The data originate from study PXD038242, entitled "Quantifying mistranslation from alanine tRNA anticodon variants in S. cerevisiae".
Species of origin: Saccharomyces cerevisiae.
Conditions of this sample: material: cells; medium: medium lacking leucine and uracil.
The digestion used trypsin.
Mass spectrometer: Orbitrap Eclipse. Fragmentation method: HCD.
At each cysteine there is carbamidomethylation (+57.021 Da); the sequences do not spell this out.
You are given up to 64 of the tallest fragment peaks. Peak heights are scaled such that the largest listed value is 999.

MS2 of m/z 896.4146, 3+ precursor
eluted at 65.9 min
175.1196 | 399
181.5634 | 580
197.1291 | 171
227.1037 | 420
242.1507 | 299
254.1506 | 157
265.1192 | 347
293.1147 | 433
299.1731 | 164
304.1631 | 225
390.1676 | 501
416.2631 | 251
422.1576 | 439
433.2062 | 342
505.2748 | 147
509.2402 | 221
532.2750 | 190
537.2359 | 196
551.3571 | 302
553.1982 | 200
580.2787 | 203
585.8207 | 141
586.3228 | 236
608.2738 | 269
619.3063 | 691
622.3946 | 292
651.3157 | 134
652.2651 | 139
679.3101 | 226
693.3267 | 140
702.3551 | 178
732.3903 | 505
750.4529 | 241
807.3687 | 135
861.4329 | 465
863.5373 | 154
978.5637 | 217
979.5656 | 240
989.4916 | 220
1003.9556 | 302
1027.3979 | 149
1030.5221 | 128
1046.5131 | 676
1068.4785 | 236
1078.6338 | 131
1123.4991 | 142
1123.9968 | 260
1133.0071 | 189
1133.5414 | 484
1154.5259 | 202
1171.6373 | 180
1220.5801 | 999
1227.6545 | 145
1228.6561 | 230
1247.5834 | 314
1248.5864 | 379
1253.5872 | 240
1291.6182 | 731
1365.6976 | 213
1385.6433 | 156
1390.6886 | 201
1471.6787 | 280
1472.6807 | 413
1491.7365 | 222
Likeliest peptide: YEEMVENMK[Acetyl]TVASSGQELSVEER (confidence 99%)
Formula: C111H179N29O44S2
Calculated monoisotopic mass: 2686.2102 Da
Error: +4.4 ppm
Matched intensity: 44%
Bond coverage: 18 of 22
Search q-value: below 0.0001
Taxon: Saccharomyces cerevisiae
Neutral mass: 2686.222 Da
Fragment annotation:
- 175.1196: y1
- 265.1192: a2
- 293.1147: b2
- 304.1631: y2
- 422.1576: b3
- 433.2062: y3
- 532.2750: y4
- 553.1982: b4
- 619.3063: y5
- 652.2651: b5
- 732.3903: y6
- 861.4329: y7
- 989.4916: y8
- 1046.5131: y9
- 1133.5414: y10
- 1220.5801: y11
- 1253.5872: y22-H2O++
- 1291.6182: y12
- 1390.6886: y13
- 1491.7365: y14